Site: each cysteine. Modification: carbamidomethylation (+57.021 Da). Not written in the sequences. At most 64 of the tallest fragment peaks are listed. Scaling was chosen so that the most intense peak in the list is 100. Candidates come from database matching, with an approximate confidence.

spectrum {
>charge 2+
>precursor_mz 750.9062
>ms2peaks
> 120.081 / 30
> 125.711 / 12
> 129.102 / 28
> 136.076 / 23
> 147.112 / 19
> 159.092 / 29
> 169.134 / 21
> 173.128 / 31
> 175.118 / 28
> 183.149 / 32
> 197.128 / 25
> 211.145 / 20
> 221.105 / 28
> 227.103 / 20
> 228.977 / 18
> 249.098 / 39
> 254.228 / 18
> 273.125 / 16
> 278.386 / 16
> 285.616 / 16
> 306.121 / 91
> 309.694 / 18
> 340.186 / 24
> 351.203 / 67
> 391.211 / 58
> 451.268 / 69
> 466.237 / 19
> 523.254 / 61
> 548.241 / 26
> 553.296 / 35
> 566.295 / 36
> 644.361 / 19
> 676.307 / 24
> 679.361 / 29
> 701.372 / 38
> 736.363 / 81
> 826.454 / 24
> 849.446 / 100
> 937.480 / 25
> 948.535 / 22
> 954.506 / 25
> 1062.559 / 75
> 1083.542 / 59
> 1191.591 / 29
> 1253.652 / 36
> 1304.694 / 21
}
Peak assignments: imm(F) 120.081, y(1)-H2O 129.102, y(1) 147.112, a(2) 169.134, b(2) 197.128, int(PLE) 340.186, y(3) 351.203, y(4) 466.237, y(5) 523.254, b(5) 553.296, y(14)^2+ 701.372, y(8) 736.363, y(9) 849.446, y(11) 1062.559, y(12) 1191.591, y(13) 1304.694
Leading candidate: VPLENVLGGVGN[+0.9840]GFK
Posterior probability: 98%
Other possibilities: n/a
Error: -0.4 ppm
Backbone bonds with an ion: 11 of 14
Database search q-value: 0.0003
Measured neutral mass: 1499.798 Da

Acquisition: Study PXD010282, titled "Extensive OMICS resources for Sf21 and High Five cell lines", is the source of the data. Organisms in this study: Spodoptera frugiperda and Trichoplusia ni. Experimental condition: strain: High Five; material: cells; extract: tryptic peptides, high pH reversed-phase prefractionated; method: MaxQuant Andromeda peak list, HCD FTMS. The peptides come from proteins digested with trypsin. Processing: isotope clusters collapsed and converted to charge 1; other peaks left as measured.